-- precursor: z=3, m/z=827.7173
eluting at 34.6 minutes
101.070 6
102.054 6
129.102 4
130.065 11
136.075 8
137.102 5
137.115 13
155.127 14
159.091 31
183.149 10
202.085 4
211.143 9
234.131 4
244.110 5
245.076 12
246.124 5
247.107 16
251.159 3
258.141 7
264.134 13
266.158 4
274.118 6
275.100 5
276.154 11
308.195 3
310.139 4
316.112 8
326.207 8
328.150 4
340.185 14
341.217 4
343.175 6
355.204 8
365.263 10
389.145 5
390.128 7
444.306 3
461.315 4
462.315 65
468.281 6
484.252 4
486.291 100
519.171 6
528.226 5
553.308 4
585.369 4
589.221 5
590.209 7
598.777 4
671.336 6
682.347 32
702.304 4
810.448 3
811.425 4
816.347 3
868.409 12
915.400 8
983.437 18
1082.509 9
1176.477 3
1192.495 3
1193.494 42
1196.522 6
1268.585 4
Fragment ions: a1 = 101.070, Imm-E = 102.054, Imm-Y = 136.075, y1-H2O = 137.115, y1 = 155.127, Imm-W = 159.091, a2 = 264.134, y2-H2O = 266.158, b2-H2O = 274.118, b2-NH3 = 275.100, int EPT-H2O = 310.139, int DEA = 316.112, int EPT = 328.150, y3 = 355.204, b3-H2O = 389.145, b3-NH3 = 390.128, y4 = 484.252, b4-NH3 = 519.171, int PTEAE = 528.226, b5-H2O = 589.221, b5-NH3 = 590.209, y6 = 682.347, b6-H2O = 702.304, b7-H2O = 816.347, y8 = 868.409, y9 = 983.437, y10 = 1082.509, b10-NH3 = 1196.522, y11 = 1268.585
What it could be: {"QYDEALNK[+8.0142]QDWVDGEPTEAEK[+8.0142]": "probable, 90%"}
Mods: a heavy SILAC label on K8 and a heavy SILAC label on K21 | Calculated monoisotopic mass: 2480.1314 Da | Bonds covered: 8 of 20 | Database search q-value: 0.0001 | Source protein: DNA-dependent protein kinase catalytic subunit (PRKDC, P78527) | Protein's organism: Homo sapiens | Order not fixed by the main ion series: Q1-D10, G14-E15, P16-T17, A19-E20

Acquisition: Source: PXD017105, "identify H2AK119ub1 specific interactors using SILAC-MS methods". In terms of species, the sample is from Homo sapiens. SILAC-labelled 293T nuclear extract; pull-down with biotinylated H2A or H2AK119ub1 mononucleosomes on streptavidin beads; light and heavy eluates combined, in-gel digested; nano-LC-MS/MS on Easy nLC 1000 with Q Exactive. Conditions of this sample: strain: HEK293T; material: nuclear extract pull-down; extract: mononucleosome pull-down, in-gel digest; bait: H2AK119ub1 mononucleosome and unmodified H2A mononucleosome mixed. The digestion used trypsin. Which instrument and fragmentation? Q Exactive and HCD.